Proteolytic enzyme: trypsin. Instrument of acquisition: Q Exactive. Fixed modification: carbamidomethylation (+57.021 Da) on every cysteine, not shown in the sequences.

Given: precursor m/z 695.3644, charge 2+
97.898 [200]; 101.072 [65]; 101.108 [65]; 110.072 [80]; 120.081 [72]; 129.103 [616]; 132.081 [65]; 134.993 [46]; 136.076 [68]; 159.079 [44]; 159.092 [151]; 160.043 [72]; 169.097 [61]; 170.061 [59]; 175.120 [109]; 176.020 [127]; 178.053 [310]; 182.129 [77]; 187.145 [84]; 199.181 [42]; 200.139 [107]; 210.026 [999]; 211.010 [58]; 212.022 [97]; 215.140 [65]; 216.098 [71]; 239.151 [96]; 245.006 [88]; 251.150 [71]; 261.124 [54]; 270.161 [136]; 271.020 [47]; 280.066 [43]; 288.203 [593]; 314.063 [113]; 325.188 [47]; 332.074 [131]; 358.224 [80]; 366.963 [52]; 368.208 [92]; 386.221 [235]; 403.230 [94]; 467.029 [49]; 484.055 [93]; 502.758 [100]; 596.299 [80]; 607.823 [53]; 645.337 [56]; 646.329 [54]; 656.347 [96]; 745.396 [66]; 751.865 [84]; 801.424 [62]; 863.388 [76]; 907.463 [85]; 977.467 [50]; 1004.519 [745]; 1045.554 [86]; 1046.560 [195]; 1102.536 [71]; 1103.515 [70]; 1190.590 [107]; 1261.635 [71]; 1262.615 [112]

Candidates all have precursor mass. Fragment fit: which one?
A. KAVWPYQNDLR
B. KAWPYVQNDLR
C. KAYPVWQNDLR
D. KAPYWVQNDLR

Option B. Matches among the b and y ions: 9 for A, 14 for B, 9 for C and 10 for D.

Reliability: 99%
Ion assignments: immonium Q at 101.07; a1 at 101.11; immonium Y at 136.08; immonium W at 159.09; y1 at 175.12; b2-18 at 182.13; b2 at 200.14; y2 at 288.20; a3 at 358.22; b3-18 at 368.21; b3 at 386.22; y3 at 403.23; y8(2+) at 502.76; y5 at 645.34; b5 at 646.33; b6 at 745.40; y7 at 907.46; y8 at 1004.52; b9 at 1102.54; y9 at 1190.59; y10 at 1261.64